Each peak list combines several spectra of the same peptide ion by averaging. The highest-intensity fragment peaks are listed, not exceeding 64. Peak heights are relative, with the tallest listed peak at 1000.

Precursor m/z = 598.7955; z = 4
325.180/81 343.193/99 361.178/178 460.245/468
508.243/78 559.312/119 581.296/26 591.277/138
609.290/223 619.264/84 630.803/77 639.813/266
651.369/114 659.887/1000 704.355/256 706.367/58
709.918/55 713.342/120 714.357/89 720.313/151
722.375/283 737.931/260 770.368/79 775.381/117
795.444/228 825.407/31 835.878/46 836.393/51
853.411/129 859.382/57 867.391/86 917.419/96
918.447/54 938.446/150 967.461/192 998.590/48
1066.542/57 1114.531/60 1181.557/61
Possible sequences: {"AAIHDTIMNFPDKYDTVVGER": "99%"}
Modifications: none
Monoisotopic mass: 2391.1529 Da
Intensity explained: 61%
Cleavages seen: 13 of 20
Annotation:
y3 +GER: 361.178
y4 +V: 460.245
y5 +V: 559.312
y7 +DT: 775.381
y8 +Y: 938.446
y9 +K: 1066.542
y10 +D: 1181.557
y10^2+: 591.277
y11^2+ +P: 639.813
y12^2+ +F: 713.342
y13^2+ +N: 770.368
y14^2+ +M: 835.878
b5: 508.243
b6 +T: 609.290
b7 +I: 722.375
b8 +M: 853.411
b9 +N: 967.461
b10 +F: 1114.531
b16^2+: 917.419
y11-H2O^2+: 630.803
b7-H2O: 704.355
a6: 581.296
a8: 825.407
internal PDKYD: 619.264
internal PDKYDT: 720.313
y14^2+ isotope: 836.393

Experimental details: The specimen is from Zea mays. MS/MS fragmentation: CID.